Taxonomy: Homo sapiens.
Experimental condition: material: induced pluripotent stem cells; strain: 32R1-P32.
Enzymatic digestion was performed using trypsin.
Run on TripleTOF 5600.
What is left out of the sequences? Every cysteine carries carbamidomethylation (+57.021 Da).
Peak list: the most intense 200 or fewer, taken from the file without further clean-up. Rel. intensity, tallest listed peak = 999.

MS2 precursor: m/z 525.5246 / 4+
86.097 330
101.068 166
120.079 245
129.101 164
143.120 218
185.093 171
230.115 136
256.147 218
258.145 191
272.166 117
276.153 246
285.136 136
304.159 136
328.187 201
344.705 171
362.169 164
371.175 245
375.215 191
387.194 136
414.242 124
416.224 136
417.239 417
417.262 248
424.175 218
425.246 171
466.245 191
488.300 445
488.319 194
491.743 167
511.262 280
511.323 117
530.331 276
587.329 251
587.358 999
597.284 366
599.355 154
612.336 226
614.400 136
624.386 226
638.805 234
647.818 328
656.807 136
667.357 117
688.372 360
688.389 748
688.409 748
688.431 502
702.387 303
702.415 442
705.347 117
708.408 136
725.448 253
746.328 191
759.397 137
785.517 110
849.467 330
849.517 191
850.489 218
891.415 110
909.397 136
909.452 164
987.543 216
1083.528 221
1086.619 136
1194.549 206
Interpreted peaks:
- y2 +ER, 304.16
- y3 +L, 417.24
- y4 +L, 530.33
- y5 +G, 587.36
- y6 +T, 688.39
- y6²⁺, 344.71
- y11²⁺, 587.33
- b2 +QT, 230.12
- b12²⁺, 656.81
- b4-H2O, 424.18
- b8-NH3, 909.40
- b9-H2O²⁺, 511.26
- b11-NH3, 1194.55
- b11-H2O²⁺, 597.28
- b12-H2O²⁺, 647.82
- internal VTG, 258.15
- immonium L/I, 86.10
- immonium F, 120.08
Candidate: QTPDFHTVIGDTVTGLLER (90%)
Modifications: none
Precursor error: -0.1 ppm
Matched intensity: 35%
Cleavages seen: 8 of 18
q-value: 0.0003
Protein match: Nucleolar protein 11 (NOL11, Q9H8H0)
Order not fixed by the main ion series: Q1-T2, P3-V8, I9-T12, E18-R19